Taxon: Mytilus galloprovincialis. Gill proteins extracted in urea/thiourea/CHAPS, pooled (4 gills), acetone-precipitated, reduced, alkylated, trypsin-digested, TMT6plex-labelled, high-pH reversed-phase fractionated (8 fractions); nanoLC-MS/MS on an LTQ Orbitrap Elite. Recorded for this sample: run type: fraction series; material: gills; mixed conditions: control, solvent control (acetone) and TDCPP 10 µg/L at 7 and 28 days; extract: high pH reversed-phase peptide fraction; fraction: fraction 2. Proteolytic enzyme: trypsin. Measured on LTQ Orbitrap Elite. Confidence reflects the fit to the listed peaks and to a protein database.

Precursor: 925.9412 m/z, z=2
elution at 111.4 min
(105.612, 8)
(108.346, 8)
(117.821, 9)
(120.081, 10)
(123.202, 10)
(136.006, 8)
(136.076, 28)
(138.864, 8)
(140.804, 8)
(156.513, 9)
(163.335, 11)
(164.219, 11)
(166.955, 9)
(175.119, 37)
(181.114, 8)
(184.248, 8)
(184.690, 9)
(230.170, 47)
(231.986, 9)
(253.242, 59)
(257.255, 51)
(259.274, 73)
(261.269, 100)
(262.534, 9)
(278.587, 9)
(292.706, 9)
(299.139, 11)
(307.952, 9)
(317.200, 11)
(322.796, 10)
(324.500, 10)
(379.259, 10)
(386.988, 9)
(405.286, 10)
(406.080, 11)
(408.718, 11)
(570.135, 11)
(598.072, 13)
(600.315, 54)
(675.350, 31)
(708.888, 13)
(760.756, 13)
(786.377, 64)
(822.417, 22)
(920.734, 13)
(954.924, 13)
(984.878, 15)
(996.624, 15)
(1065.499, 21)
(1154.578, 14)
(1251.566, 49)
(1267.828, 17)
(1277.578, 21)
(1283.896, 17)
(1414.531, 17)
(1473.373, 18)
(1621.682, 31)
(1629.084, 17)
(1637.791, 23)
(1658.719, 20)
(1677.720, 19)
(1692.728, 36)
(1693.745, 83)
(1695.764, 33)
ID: (tmt)-SQETFQDADVYYR
Assignment confidence: 99%
Modified residues: a TMT 6/10/11-plex tag on the N-terminus
Theoretical neutral mass: 1849.8685 Da
Matched intensity: 29%
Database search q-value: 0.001
Protein match: DEP domain-containing protein (MGAL_10B033962, A0A8B6E0F9)
Protein positions: 232-244
Observed mass: 1849.868 Da
Order not shown by the fragments: Q2-E3, Q6-D7, A8-D9, V10-Y12
Peak annotations:
- y6, 786.377
- y4, 600.315
- b9, 1251.566
- intact tag, 230.170
- y1, 175.119
- b4, 675.350
- immonium Y, 136.076
- b5, 822.417
- b7, 1065.499
- y10, 1277.578
- b1, 317.200
- immonium F, 120.081